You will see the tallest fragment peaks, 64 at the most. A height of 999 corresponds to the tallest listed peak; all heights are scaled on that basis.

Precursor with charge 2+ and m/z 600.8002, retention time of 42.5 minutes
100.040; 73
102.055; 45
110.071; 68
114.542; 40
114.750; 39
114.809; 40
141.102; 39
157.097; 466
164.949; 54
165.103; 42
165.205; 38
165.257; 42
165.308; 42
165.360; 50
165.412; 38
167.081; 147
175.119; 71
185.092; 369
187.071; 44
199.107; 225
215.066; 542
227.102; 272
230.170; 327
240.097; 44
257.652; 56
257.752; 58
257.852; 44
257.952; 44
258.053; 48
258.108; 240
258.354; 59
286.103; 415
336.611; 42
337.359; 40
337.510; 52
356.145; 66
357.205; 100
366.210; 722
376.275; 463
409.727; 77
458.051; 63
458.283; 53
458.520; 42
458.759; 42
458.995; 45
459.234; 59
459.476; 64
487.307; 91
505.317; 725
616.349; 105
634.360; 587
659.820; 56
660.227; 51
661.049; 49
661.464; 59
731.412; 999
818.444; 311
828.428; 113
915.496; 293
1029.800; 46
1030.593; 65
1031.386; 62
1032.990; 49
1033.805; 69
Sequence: (ac)-GDAPSPEEK(tmt)
Confidence: confident, 99%
Modifications: acetylation on the N-terminus and a TMT 6/10/11-plex tag on K9 | Chemical formula: C48[13C]4H82N11[15N]O20 | Calculated monoisotopic mass: 1199.5873 Da | Precursor error: -1.2 ppm | Matched intensity: 79% | Protein: Tyrosine--tRNA ligase, cytoplasmic (Yars1, Q91WQ3) | Location: 2-10 | Species: Mus musculus | Measured neutral mass: 1199.586 Da | Stretches of unproven order: none
Assigned peaks: 100.040 b1 | 102.055 imm(E) | 157.097 PS-CO internal | 167.081 PS-H2O internal | 185.092 PS internal | 187.071 a2 | 199.107 PE-CO internal | 215.066 b2 | 227.102 PE internal | 230.170 tag ion | 258.108 a3 | 286.103 b3 | 356.145 PEE internal | 357.205 y4-H2O²⁺ | 366.210 y4²⁺ | 376.275 y1 | 409.727 y5²⁺ | 487.307 y2-H2O | 505.317 y2 | 616.349 y3-H2O | 634.360 y3 | 731.412 y4 | 818.444 y5 | 915.496 y6

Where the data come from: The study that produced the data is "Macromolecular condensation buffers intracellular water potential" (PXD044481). The sample was sourced from Mus musculus. Sample details: material: primary lung fibroblasts; tmt channels: control, hypoosmotic, hyperosmotic, low temperature, high temperature (duplicates) mixed in one run. Proteolysis: trypsin. Spectra were recorded on Q Exactive using HCD fragmentation.